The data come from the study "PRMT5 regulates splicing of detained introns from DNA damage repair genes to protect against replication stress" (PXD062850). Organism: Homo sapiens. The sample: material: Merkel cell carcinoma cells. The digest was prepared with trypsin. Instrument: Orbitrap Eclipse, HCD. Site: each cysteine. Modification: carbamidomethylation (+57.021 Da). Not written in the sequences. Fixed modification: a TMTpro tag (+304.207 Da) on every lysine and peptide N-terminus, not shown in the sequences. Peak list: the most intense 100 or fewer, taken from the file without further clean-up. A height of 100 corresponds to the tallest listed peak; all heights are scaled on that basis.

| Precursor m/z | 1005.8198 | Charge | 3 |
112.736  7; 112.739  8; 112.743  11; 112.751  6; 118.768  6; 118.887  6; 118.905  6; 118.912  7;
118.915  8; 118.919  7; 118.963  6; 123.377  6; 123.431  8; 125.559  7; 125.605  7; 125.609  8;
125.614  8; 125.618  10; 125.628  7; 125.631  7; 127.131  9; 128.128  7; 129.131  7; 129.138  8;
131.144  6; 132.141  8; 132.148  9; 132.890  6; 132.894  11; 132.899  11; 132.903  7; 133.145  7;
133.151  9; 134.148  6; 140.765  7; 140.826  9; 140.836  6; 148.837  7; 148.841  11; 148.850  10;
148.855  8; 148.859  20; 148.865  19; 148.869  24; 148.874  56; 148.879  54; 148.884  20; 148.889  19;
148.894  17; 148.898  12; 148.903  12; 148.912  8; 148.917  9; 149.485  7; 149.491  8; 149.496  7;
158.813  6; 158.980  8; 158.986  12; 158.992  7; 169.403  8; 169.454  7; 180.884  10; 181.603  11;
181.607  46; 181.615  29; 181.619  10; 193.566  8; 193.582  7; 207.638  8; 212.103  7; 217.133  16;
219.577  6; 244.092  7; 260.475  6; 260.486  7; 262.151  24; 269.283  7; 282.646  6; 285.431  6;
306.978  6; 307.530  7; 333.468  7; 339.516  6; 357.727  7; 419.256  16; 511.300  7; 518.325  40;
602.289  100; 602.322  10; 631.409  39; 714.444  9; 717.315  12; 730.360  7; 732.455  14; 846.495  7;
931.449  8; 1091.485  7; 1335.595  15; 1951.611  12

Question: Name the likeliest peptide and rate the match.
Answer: NVLTNSQASAENFPFCTIDPNESR
Match confidence: confident

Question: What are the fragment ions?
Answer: 602.289 is y_5, 518.325 is b_2, 631.409 is b_3, 262.151 is y_2, 419.256 is b_1, 1335.595 is y_11, 732.455 is b_4, 717.315 is y_6, 132.148 is reporter ion, 127.131 is reporter ion, 714.444 is b_4-H2O, 133.151 is reporter ion, 129.138 is reporter ion, 931.449 is y_8, 132.141 is reporter ion, 846.495 is b_5, 1091.485 is y_9, 128.128 is reporter ion, 133.145 is reporter ion, 129.131 is reporter ion, 131.144 is reporter ion, 134.148 is reporter ion

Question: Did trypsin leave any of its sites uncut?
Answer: Missed cleavages: none.